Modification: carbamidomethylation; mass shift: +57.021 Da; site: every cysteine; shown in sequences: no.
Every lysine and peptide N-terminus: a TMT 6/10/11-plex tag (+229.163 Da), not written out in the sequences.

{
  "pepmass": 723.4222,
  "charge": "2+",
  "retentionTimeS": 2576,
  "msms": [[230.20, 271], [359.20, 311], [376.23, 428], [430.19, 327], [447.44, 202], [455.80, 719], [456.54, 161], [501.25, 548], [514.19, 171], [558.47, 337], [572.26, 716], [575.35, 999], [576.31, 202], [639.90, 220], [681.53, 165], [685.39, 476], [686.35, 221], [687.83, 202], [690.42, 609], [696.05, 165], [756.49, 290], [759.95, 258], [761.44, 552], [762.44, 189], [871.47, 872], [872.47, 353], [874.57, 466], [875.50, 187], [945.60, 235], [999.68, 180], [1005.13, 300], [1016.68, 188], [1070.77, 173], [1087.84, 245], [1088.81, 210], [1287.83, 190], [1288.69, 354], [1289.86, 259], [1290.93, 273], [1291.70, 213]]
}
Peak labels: 359.20 is b1; 376.23 is y1; 430.19 is b2; 447.44 is y2; 501.25 is b3; 572.26 is b4; 575.35 is y3; 576.31 is y3 M+1; 685.39 is b5; 686.35 is b5 M+1; 690.42 is y4; 756.49 is b6; 761.44 is y5; 762.44 is y5 M+1; 871.47 is b7; 872.47 is b7 M+1; 874.57 is y6; 875.50 is y6 M+1; 945.60 is y7; 1016.68 is y8
Sequences that fit: {"EAAALADQAK": "very strong"}
PTMs: only the fixed ones | Elemental formula: C57[13C]8H110N14[15N]2O20 | Monoisotopic mass: 1444.8291 Da | Error: +0.5 ppm | Explained intensity: 62% | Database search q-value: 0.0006 | Measured neutral mass: 1444.830 Da | Residues whose order the peaks leave open: none

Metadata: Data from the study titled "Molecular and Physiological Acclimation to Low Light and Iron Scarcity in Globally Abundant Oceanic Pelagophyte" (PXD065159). The sample material stems from Pelagomonas calceolata. The digestion used trypsin. The measurements used LTQ Orbitrap Velos as the mass spectrometer and CID for fragmentation. Fragment m/z values are accurate only to about 0.5.